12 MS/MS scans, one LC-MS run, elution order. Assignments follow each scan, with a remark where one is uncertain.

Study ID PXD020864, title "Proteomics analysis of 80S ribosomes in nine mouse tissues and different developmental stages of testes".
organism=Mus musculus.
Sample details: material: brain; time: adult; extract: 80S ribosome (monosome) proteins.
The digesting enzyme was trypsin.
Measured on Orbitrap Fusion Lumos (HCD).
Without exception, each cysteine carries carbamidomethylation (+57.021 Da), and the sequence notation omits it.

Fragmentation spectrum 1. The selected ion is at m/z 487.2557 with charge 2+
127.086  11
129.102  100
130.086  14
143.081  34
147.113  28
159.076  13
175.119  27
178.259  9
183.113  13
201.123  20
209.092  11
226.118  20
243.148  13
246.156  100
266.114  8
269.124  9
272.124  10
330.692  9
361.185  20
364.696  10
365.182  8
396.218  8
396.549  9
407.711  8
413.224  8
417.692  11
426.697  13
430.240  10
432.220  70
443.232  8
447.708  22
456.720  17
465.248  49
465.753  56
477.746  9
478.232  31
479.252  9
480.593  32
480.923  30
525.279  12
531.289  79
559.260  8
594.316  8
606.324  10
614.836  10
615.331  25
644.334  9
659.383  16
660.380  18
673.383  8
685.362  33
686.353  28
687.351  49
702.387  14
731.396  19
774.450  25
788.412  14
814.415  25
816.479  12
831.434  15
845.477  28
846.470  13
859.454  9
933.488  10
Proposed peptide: AAEK(carb)VADAR (90%)
Elemental formula: C39H68N14O15
Precursor mass error: -2.1 ppm
Share of listed intensity explained: 29%
Protein match: V-type proton ATPase subunit G 2 (Atp6v1g2, Q9WTT4)
Protein's organism: Mus musculus
Precursor neutral mass: 972.497 Da
Fragment assignments:
127.086  11 none
129.102  100 none
130.086  14 none
143.081  34 b2
147.113  28 none
159.076  13 none
175.119  27 y1
178.259  9 none
183.113  13 none
201.123  20 none
209.092  11 none
226.118  20 none
243.148  13 none
246.156  100 y2
266.114  8 none
269.124  9 none
272.124  10 b3
330.692  9 none
361.185  20 y3
364.696  10 none
365.182  8 none
396.218  8 none
396.549  9 none
407.711  8 none
413.224  8 none
417.692  11 none
426.697  13 none
430.240  10 none
432.220  70 y4
443.232  8 none
447.708  22 none
456.720  17 none
465.248  49 none
465.753  56 none
477.746  9 none
478.232  31 none
479.252  9 none
480.593  32 none
480.923  30 none
525.279  12 none
531.289  79 y5
559.260  8 none
594.316  8 none
606.324  10 none
614.836  10 none
615.331  25 none
644.334  9 none
659.383  16 none
660.380  18 none
673.383  8 none
685.362  33 y6-NH3
686.353  28 none
687.351  49 none
702.387  14 y6
731.396  19 none
774.450  25 none
788.412  14 none
814.415  25 none
816.479  12 none
831.434  15 y7
845.477  28 none
846.470  13 none
859.454  9 none
933.488  10 none

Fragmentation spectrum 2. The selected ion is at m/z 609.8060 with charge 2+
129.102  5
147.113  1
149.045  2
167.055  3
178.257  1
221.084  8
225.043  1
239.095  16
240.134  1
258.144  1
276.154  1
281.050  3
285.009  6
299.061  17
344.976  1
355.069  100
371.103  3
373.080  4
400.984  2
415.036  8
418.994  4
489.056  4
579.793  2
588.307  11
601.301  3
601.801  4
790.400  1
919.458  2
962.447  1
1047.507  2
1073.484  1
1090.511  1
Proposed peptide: KQEAEWK(carb)EK (25%); else K(carb)QEAEWKEK (5%)
Precursor neutral mass: 1217.597 Da
Fragment assignments, taking the likeliest candidate:
129.102  5 y1-H2O
147.113  1 y1
149.045  2 none
167.055  3 none
178.257  1 none
221.084  8 none
225.043  1 none
239.095  16 none
240.134  1 b2-NH3
258.144  1 y2-H2O
276.154  1 y2
281.050  3 none
285.009  6 none
299.061  17 none
344.976  1 none
355.069  100 none
371.103  3 none
373.080  4 none
400.984  2 none
415.036  8 none
418.994  4 none
489.056  4 none
579.793  2 none
588.307  11 none
601.301  3 precursor-NH3^2
601.801  4 precursor-NH3^2+i
790.400  1 none
919.458  2 none
962.447  1 y7
1047.507  2 none
1073.484  1 y8-NH3
1090.511  1 y8

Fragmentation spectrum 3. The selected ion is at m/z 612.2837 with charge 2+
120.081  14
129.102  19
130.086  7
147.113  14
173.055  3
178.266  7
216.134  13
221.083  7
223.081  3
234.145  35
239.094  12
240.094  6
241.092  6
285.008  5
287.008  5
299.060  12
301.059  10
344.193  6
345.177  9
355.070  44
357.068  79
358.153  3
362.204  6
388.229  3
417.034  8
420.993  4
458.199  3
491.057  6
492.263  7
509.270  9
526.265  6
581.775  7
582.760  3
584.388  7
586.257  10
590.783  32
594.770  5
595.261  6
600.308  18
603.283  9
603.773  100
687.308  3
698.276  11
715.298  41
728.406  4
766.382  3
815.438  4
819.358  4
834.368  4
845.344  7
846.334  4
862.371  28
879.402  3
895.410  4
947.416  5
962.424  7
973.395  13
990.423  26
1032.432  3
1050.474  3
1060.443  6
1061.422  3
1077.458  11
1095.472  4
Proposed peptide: (carb)-EREQEFQSK (80%)
Precursor neutral mass: 1222.553 Da
Fragment assignments:
120.081  14 imm F
129.102  19 y1-H2O
130.086  7 y1-NH3
147.113  14 y1
173.055  3 b1
178.266  7 none
216.134  13 y2-H2O
221.083  7 none
223.081  3 none
234.145  35 y2
239.094  12 none
240.094  6 none
241.092  6 none
285.008  5 none
287.008  5 none
299.060  12 none
301.059  10 none
344.193  6 y3-H2O
345.177  9 y3-NH3
355.070  44 none
357.068  79 none
358.153  3 b5^2
362.204  6 y3
388.229  3 none
417.034  8 none
420.993  4 none
458.199  3 b3
491.057  6 none
492.263  7 none
509.270  9 y4
526.265  6 y8^2
581.775  7 none
582.760  3 none
584.388  7 none
586.257  10 b4
590.783  32 none
594.770  5 none
595.261  6 none
600.308  18 none
603.283  9 precursor-H2O^2
603.773  100 precursor-NH3^2
687.308  3 a5
698.276  11 b5-NH3
715.298  41 b5
728.406  4 none
766.382  3 y6
815.438  4 none
819.358  4 none
834.368  4 a6
845.344  7 b6-NH3
846.334  4 none
862.371  28 b6
879.402  3 none
895.410  4 y7
947.416  5 none
962.424  7 none
973.395  13 b7-NH3
990.423  26 b7
1032.432  3 none
1050.474  3 none
1060.443  6 b8-NH3
1061.422  3 none
1077.458  11 b8
1095.472  4 none

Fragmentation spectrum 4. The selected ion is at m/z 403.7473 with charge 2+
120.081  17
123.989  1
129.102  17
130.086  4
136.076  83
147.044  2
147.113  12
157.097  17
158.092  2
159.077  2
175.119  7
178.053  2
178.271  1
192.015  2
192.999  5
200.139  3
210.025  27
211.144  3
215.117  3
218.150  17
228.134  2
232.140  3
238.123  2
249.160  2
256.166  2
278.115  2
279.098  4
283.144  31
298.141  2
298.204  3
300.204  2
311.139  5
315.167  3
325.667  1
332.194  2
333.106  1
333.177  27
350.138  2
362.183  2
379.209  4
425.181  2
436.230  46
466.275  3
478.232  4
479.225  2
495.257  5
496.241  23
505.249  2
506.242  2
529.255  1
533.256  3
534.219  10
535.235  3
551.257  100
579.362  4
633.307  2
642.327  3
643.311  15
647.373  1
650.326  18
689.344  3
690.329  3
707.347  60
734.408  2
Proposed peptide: none found
Precursor neutral mass: 805.480 Da

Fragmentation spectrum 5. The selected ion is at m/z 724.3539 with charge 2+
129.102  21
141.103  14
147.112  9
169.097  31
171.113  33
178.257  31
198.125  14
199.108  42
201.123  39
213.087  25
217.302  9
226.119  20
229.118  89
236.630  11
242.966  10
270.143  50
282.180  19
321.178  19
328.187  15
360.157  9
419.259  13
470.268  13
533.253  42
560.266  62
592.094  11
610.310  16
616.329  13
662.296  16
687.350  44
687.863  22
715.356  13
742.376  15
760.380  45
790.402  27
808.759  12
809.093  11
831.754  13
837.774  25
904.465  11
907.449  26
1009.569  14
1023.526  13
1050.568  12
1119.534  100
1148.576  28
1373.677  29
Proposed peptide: EVVPDFPEDKGSK as its M+1 isotope (90%)
Elemental formula: C64H99N15O23
Share of listed intensity explained: 40%
Protein match: Microtubule-associated protein 1A (Map1a, Q9QYR6)
Protein's organism: Mus musculus
Precursor neutral mass: 1446.693 Da (M+1 peak)
Fragment assignments:
129.102  21 y1-H2O
141.103  14 none
147.112  9 y1
169.097  31 none
171.113  33 none
178.257  31 none
198.125  14 none
199.108  42 none
201.123  39 a2
213.087  25 none
217.302  9 none
226.119  20 none
229.118  89 b2
236.630  11 none
242.966  10 none
270.143  50 none
282.180  19 none
321.178  19 none
328.187  15 b3
360.157  9 int PDF
419.259  13 y4
470.268  13 none
533.253  42 none
560.266  62 y10^2
592.094  11 none
610.310  16 none
616.329  13 none
662.296  16 none
687.350  44 none
687.863  22 none
715.356  13 precursor-NH3^2
742.376  15 y7-H2O
760.380  45 y7
790.402  27 none
808.759  12 none
809.093  11 none
831.754  13 none
837.774  25 none
904.465  11 none
907.449  26 y8
1009.569  14 none
1023.526  13 none
1050.568  12 none
1119.534  100 y10
1148.576  28 none
1373.677  29 none

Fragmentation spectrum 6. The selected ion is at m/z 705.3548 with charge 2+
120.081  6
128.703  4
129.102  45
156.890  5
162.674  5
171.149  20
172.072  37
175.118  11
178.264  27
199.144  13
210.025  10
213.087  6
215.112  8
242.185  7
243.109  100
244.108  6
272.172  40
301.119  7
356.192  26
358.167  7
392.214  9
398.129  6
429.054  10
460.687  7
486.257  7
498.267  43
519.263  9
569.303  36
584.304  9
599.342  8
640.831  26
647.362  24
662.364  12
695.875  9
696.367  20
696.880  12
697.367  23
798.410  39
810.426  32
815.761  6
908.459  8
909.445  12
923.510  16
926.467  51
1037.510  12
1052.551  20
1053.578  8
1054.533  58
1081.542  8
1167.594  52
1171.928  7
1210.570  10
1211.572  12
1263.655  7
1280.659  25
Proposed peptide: (carb)-GAALQQTQAPEPR (85%)
Elemental formula: C58H96N20O21
Precursor mass error: -7.7 ppm
Share of listed intensity explained: 48%
Protein match: Microtubule-associated protein 1A (Map1a, Q9QYR6)
Protein's organism: Mus musculus
Precursor neutral mass: 1408.695 Da
Fragment assignments:
120.081  6 none
128.703  4 none
129.102  45 none
156.890  5 none
162.674  5 none
171.149  20 none
172.072  37 b2
175.118  11 y1
178.264  27 none
199.144  13 none
210.025  10 none
213.087  6 none
215.112  8 a3
242.185  7 none
243.109  100 b3
244.108  6 none
272.172  40 y2
301.119  7 none
356.192  26 b4
358.167  7 none
392.214  9 none
398.129  6 none
429.054  10 none
460.687  7 none
486.257  7 none
498.267  43 y4
519.263  9 none
569.303  36 y5
584.304  9 y10^2
599.342  8 none
640.831  26 none
647.362  24 none
662.364  12 none
695.875  9 none
696.367  20 none
696.880  12 none
697.367  23 y6
798.410  39 y7
810.426  32 none
815.761  6 none
908.459  8 y8-H2O
909.445  12 y8-NH3
923.510  16 none
926.467  51 y8
1037.510  12 none
1052.551  20 none
1053.578  8 none
1054.533  58 y9
1081.542  8 none
1167.594  52 none
1171.928  7 none
1210.570  10 none
1211.572  12 none
1263.655  7 none
1280.659  25 none

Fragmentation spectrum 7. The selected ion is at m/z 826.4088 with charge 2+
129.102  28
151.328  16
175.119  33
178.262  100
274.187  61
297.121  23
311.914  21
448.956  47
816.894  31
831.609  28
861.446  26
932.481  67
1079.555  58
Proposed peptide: ENAEKFASTVQGDVR as its M+1 isotope (90%)
Elemental formula: C69H111N21O26
Share of listed intensity explained: 50%
Protein match: Ketimine reductase mu-crystallin (Crym, O54983)
Protein's organism: Mus musculus
Precursor neutral mass: 1650.803 Da (M+1 peak)
Fragment assignments:
129.102  28 none
151.328  16 none
175.119  33 y1
178.262  100 none
274.187  61 y2
297.121  23 b3-H2O
311.914  21 none
448.956  47 none
816.894  31 none
831.609  28 none
861.446  26 y8
932.481  67 y9
1079.555  58 y10

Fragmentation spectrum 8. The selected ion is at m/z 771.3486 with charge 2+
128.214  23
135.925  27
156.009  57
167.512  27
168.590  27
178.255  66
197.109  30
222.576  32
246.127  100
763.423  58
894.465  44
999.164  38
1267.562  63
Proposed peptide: CLDEEMNAFKQR as its M+1 isotope (90%)
Elemental formula: C63H101N19O22S2
Share of listed intensity explained: 45%
Protein match: Septin-6 (Septin6, Q9R1T4)
Protein's organism: Mus musculus
Precursor neutral mass: 1540.683 Da (M+1 peak)
Fragment assignments:
128.214  23 none
135.925  27 none
156.009  57 none
167.512  27 none
168.590  27 none
178.255  66 none
197.109  30 none
222.576  32 none
246.127  100 a2
763.423  58 y6
894.465  44 y7
999.164  38 none
1267.562  63 y10

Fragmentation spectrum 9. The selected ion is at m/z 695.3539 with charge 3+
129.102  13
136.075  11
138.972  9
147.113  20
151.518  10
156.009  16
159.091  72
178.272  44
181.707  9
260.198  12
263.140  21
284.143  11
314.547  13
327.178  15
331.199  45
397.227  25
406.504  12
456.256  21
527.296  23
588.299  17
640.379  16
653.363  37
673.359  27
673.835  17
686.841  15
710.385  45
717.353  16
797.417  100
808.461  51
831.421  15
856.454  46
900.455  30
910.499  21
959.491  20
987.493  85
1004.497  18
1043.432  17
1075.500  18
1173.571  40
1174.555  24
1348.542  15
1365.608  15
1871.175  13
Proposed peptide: VIRGEETAMWISGPGPAPSK as its M+1 isotope (90%)
Elemental formula: C92H147N25O28S
Share of listed intensity explained: 49%
Precursor neutral mass: 2083.040 Da (M+1 peak)
Fragment assignments:
129.102  13 y1-H2O
136.075  11 none
138.972  9 none
147.113  20 y1
151.518  10 none
156.009  16 none
159.091  72 imm W
178.272  44 none
181.707  9 none
260.198  12 none
263.140  21 none
284.143  11 none
314.547  13 none
327.178  15 none
331.199  45 y3
397.227  25 none
406.504  12 none
456.256  21 int IRGE
527.296  23 none
588.299  17 none
640.379  16 none
653.363  37 y7
673.359  27 none
673.835  17 none
686.841  15 none
710.385  45 y8
717.353  16 none
797.417  100 y9
808.461  51 none
831.421  15 none
856.454  46 b8
900.455  30 none
910.499  21 y10
959.491  20 none
987.493  85 b9
1004.497  18 none
1043.432  17 none
1075.500  18 none
1173.571  40 b10
1174.555  24 none
1348.542  15 none
1365.608  15 none
1871.175  13 none

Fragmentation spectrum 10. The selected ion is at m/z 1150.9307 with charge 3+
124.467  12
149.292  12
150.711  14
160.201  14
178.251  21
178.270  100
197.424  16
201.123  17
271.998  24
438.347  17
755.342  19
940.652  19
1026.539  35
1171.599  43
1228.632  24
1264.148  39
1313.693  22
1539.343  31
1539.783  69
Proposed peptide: TVATPLNQVANPN(deam)SAIFGGARPREEVVQKEQE (25%); else TVATPLNQVANPNSAIFGGARPREEVVQKEQ(deam)E (10%); else TVATPLNQVANPNSAIFGGARPREEVVQ(deam)KEQE (10%)
Precursor neutral mass: 3449.770 Da
Fragment assignments, taking the likeliest candidate:
124.467  12 none
149.292  12 none
150.711  14 none
160.201  14 none
178.251  21 none
178.270  100 none
197.424  16 none
201.123  17 b2
271.998  24 none
438.347  17 none
755.342  19 none
940.652  19 none
1026.539  35 none
1171.599  43 y21^2
1228.632  24 y22^2
1264.148  39 y23^2
1313.693  22 y24^2
1539.343  31 none
1539.783  69 y28^2

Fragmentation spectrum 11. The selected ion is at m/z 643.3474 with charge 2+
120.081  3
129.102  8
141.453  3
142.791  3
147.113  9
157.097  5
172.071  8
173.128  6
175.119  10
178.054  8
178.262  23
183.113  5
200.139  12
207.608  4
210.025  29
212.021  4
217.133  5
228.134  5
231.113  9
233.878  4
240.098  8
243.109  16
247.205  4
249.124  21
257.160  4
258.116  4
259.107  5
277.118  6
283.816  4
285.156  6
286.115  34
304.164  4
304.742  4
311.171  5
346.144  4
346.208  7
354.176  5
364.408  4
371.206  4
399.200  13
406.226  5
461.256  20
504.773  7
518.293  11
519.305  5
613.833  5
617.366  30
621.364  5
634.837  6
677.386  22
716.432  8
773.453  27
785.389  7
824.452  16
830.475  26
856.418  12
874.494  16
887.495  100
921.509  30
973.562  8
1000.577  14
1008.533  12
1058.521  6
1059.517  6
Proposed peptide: (carb)-AGNLGGGVVTIER (85%)
Elemental formula: C53H92N18O19
Precursor mass error: +1.3 ppm
Share of listed intensity explained: 46%
Protein match: Large ribosomal subunit protein eL22 (Rpl22, P67984)
Protein's organism: Mus musculus
Precursor neutral mass: 1284.680 Da
Fragment assignments:
120.081  3 none
129.102  8 int GV-CO
141.453  3 none
142.791  3 none
147.113  9 none
157.097  5 int GV
172.071  8 b2
173.128  6 none
175.119  10 y1
178.054  8 none
178.262  23 none
183.113  5 none
200.139  12 int NL-CO
207.608  4 none
210.025  29 none
212.021  4 none
217.133  5 none
228.134  5 int NL
231.113  9 none
233.878  4 none
240.098  8 none
243.109  16 none
247.205  4 none
249.124  21 none
257.160  4 none
258.116  4 a3
259.107  5 none
277.118  6 none
283.816  4 none
285.156  6 int GNL
286.115  34 b3
304.164  4 y2
304.742  4 none
311.171  5 none
346.144  4 none
346.208  7 none
354.176  5 none
364.408  4 none
371.206  4 a4
399.200  13 b4
406.226  5 none
461.256  20 none
504.773  7 none
518.293  11 y4
519.305  5 none
613.833  5 none
617.366  30 y5
621.364  5 none
634.837  6 precursor-NH3^2
677.386  22 none
716.432  8 y6
773.453  27 y7
785.389  7 none
824.452  16 none
830.475  26 y8
856.418  12 none
874.494  16 none
887.495  100 y9
921.509  30 none
973.562  8 none
1000.577  14 y10
1008.533  12 none
1058.521  6 none
1059.517  6 none

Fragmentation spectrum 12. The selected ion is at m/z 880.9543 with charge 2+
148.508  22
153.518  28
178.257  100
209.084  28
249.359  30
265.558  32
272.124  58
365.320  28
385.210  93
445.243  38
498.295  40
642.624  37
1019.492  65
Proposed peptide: (carb)-EVLLLMSACKQPSNK (40%)
Precursor neutral mass: 1759.894 Da
Fragment assignments:
148.508  22 none
153.518  28 none
178.257  100 none
209.084  28 none
249.359  30 none
265.558  32 none
272.124  58 b2
365.320  28 none
385.210  93 b3
445.243  38 y4
498.295  40 b4
642.624  37 none
1019.492  65 y9